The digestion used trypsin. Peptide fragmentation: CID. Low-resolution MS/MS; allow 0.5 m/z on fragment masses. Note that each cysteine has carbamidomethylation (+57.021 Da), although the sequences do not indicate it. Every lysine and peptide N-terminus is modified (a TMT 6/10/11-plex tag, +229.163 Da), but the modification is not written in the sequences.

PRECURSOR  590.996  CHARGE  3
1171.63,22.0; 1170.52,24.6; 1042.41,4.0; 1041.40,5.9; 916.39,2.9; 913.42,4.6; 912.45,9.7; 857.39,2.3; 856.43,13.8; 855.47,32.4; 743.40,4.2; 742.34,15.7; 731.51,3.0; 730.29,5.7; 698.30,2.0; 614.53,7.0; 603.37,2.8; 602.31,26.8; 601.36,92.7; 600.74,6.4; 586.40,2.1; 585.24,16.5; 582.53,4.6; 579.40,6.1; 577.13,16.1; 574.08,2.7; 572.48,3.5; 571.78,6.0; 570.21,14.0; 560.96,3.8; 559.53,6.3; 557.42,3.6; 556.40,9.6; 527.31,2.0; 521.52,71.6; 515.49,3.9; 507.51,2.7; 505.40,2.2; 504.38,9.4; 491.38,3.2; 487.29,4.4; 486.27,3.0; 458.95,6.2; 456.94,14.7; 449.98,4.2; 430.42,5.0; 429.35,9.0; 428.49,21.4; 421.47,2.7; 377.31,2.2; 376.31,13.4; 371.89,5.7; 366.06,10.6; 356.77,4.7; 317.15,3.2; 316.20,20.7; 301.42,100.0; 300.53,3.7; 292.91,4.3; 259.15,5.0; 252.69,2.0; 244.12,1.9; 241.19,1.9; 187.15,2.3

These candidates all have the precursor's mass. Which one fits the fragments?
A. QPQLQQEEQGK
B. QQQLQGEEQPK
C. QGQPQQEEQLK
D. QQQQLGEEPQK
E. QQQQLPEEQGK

Option D: QQQQLGEEPQK. Matches (b and y ions) = 2 for A, 15 for B, 2 for C, 19 for D and 10 for E.

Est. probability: 99%
What each peak is: y1+ (376.31) | y2+ (504.38) | y3+ (601.36) | y3++ (301.42) | y4+ (730.29) | y6+ (916.39) | y6++ (458.95) | y7++ (515.49) | y8++ (579.40) | b4+ (742.34) | b5+ (855.47) | b5++ (428.49) | b6+ (912.45) | b6++ (456.94) | b7+ (1041.40) | b7++ (521.52) | b8+ (1170.52) | y2-NH3+ (487.29) | y8-H2O++ (570.21) | parent-H2O+++ (585.24) | y1+ 13C (377.31) | y2+ 13C (505.40) | y3+ 13C (602.31) | b4+ 13C (743.40) | b5+ 13C (856.43) | b6+ 13C (913.42) | b7+ 13C (1042.41) | b8+ 13C (1171.63)